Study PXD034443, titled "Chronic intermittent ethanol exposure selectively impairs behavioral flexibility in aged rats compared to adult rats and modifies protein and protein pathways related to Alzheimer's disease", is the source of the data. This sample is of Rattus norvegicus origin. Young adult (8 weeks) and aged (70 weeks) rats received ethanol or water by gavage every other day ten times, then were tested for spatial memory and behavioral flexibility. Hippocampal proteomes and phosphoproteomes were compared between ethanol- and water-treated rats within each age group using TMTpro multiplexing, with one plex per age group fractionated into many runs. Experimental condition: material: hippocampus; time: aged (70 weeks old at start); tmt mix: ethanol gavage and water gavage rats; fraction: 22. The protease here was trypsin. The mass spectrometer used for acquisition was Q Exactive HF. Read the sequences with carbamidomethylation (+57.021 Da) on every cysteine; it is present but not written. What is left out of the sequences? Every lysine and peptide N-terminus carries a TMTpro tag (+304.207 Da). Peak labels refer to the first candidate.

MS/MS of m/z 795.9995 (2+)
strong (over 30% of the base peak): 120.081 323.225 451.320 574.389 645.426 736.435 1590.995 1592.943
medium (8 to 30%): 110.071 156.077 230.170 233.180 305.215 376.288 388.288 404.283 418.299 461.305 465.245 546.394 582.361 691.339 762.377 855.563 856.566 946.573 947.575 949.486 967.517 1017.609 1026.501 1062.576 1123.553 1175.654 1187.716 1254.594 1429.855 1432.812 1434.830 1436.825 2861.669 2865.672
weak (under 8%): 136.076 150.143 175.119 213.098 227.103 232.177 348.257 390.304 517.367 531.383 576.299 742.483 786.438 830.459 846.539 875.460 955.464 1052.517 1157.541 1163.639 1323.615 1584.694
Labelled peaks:
451.320,y1
582.361,y2
736.435,y4
946.573,y6
1017.609,y7
1187.716,y9
404.283,b1
461.305,b2
574.389,b3
645.426,b4
742.483,b5
855.563,b6
376.288,a1
546.394,a3
1590.995,parent
305.215,tag ion
Interpretation: VGLAPLPGMK
ID confidence: 99%
Calculated monoisotopic mass: 1589.9824 Da; Share of listed intensity explained: 40%; Cleavages seen: 8 of 9; Source protein: Receptor-type tyrosine-protein phosphatase gamma (Ptprg, F1LP13); Protein's organism: Rattus norvegicus; Neutral mass: 1589.984 Da; Stretches of unproven order: P7-G8